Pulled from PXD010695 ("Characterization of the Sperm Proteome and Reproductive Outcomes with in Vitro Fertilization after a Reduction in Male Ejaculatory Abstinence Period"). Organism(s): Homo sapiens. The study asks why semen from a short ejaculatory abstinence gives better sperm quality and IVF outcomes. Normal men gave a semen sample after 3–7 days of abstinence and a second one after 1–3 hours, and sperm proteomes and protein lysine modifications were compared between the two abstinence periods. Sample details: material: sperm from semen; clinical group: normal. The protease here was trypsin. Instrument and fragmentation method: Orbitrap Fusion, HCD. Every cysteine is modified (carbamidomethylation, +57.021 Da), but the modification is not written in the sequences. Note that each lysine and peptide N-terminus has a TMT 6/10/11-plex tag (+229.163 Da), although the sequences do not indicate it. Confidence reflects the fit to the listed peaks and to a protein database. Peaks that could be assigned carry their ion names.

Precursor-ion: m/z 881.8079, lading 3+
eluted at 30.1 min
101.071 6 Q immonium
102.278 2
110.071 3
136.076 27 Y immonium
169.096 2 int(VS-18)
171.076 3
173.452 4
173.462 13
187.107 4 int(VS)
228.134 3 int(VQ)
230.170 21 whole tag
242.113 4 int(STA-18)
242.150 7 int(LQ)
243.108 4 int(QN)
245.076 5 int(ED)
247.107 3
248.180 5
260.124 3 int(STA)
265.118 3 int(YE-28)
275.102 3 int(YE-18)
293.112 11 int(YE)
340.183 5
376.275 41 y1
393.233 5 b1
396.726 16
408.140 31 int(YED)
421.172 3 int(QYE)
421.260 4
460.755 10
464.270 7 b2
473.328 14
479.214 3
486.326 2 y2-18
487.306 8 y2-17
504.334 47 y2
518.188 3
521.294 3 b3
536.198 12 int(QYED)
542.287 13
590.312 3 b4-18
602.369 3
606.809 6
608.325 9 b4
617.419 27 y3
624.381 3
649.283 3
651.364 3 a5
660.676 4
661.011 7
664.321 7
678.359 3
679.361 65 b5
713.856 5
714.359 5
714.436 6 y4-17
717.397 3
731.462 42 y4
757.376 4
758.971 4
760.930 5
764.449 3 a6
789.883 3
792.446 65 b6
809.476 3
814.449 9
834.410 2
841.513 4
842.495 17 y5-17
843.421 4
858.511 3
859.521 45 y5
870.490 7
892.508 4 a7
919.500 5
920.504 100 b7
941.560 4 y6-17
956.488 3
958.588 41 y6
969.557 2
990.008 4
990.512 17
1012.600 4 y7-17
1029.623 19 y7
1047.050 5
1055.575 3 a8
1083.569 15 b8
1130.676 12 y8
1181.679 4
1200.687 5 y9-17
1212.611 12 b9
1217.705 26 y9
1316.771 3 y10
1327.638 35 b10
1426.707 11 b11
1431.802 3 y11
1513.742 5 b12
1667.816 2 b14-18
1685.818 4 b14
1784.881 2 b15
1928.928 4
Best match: YAGSALQYEDVSTAVQNLQK (99%)
Mods: only the fixed ones
Formula: C111[13C]8H189N27[15N]2O38
Theoretical neutral mass: 2642.3957 Da
Mass error: +2.3 ppm
Intensity explained: 78%
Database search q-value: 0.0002
Protein: Vacuolar protein sorting-associated protein VTA1 homolog (VTA1, Q9NP79)